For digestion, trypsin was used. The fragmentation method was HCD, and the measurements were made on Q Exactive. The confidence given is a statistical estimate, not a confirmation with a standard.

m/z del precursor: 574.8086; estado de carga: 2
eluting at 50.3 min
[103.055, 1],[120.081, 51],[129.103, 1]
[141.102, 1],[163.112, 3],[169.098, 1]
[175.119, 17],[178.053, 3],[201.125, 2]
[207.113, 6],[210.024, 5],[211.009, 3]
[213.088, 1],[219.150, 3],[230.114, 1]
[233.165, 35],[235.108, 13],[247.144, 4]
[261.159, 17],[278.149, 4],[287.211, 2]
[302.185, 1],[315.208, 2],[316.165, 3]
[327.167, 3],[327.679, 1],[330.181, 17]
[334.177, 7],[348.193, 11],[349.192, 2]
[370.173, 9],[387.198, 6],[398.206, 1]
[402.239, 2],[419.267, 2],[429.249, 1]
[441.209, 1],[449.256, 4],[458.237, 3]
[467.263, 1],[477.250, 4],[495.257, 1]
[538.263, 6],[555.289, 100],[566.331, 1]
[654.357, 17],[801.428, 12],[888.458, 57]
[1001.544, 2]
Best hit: FLSFVPAPDR [high, 99%]
Chemical formula: C55H81N13O14 | Calculated mass: 1147.6026 Da | Precursor mass error: +0.0 ppm | Matched intensity: 92% | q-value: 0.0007 | Protein: Protein-arginine deiminase type-4 (PADI4, Q9UM07) | Position in protein: 475-484 | Cleavage: one end was not made by the enzyme | Order not fixed by the main ion series: P8-D9
Matched peaks: y1 at 175.119, y3 at 387.198, y4 at 458.237, y5 at 555.289, y5^2 at 278.149, y6 at 654.357, y6^2 at 327.679, y7 at 801.428, y8 at 888.458, y9 at 1001.544, b2 at 261.159, b3 at 348.193, b4 at 495.257, y3-17 at 370.173, y4-17 at 441.209, y5-17 at 538.263, b3-18 at 330.181, b4-18 at 477.250, a2 at 233.165, a4 at 467.263, internal PA-28 at 141.102, internal PA at 169.098, internal LS at 201.125, internal SF-28 at 207.113, internal PD at 213.088, internal FV-28 at 219.150, internal SF at 235.108, internal FV at 247.144, internal SFV-18 at 316.165, internal SFV at 334.177, immonium F at 120.081